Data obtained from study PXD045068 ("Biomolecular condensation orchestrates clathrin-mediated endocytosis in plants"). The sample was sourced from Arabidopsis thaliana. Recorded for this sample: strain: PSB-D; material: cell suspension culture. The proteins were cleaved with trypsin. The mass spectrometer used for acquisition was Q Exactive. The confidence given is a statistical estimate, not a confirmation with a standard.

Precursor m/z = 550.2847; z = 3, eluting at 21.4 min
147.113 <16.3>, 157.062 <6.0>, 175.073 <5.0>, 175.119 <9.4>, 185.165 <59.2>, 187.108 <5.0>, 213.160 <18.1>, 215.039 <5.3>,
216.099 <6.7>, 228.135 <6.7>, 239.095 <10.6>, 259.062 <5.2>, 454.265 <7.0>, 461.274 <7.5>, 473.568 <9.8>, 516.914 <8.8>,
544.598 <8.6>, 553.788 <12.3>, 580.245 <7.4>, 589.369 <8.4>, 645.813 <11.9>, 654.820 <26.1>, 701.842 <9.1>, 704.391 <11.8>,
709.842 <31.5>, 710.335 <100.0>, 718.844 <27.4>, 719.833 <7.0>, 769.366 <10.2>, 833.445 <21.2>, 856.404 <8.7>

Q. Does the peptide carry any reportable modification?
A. No reportable modification.

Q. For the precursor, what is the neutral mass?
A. The value is 1647.832 Da, the product of (m/z − 1.00728) and 3.

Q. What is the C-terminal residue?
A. K, lysine.

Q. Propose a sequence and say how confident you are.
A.
1. LVQSDSSVEDKNSIK (confidence 99%)

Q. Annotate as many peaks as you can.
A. {"147.11": "y1", "461.27": "y4", "589.37": "y5", "704.39": "y6", "833.45": "y7", "553.79": "y10++", "654.82": "y12++", "718.84": "y13++", "213.16": "b2", "645.81": "y12-H2O++", "709.84": "y13-H2O++", "710.34": "y13-NH3++", "185.17": "a2", "157.06": "int(SS-H2O)", "175.07": "int(SS)", "187.11": "int(SV)", "216.10": "int(QS)", "228.14": "int(VQ)"}

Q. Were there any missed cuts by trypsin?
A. Count: 1. Location: after K11.

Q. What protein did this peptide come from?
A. (thale cress) hypothetical protein (AT9943_LOCUS158, A0A7G2DSC2), residues 161 to 175.

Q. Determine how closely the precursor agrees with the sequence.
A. Expected m/z 550.2845; deviation +0.4 ppm.

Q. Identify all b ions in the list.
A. b2.